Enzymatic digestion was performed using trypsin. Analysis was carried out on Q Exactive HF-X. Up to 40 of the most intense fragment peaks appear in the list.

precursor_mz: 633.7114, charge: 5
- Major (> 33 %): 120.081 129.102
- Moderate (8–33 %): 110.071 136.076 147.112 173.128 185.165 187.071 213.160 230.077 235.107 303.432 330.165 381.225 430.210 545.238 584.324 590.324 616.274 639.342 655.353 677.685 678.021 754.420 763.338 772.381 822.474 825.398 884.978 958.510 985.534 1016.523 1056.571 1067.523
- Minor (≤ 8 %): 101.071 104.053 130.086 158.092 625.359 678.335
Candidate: MGIQDAFADNADFSGLTKDN[Deamidated]GLKVSNVAHK
Match confidence: likely
Competing matches: none
Neutral mass: 3163.521 Da
Ion assignments:
120.08,imm(F)
129.10,y1-H2O
884.98,y17++
678.02,y19+++ 13C
616.27,b6
584.32,y11++
639.34,y18+++
110.07,imm(H)
958.51,y18++
754.42,y7
763.34,b7
235.11,int FS
677.69,y19+++
230.08,int DN
430.21,b4
545.24,b5
590.32,y17+++
147.11,y1
655.35,y6
187.07,int DA
130.09,y1-NH3
101.07,imm(Q)
104.05,imm(M)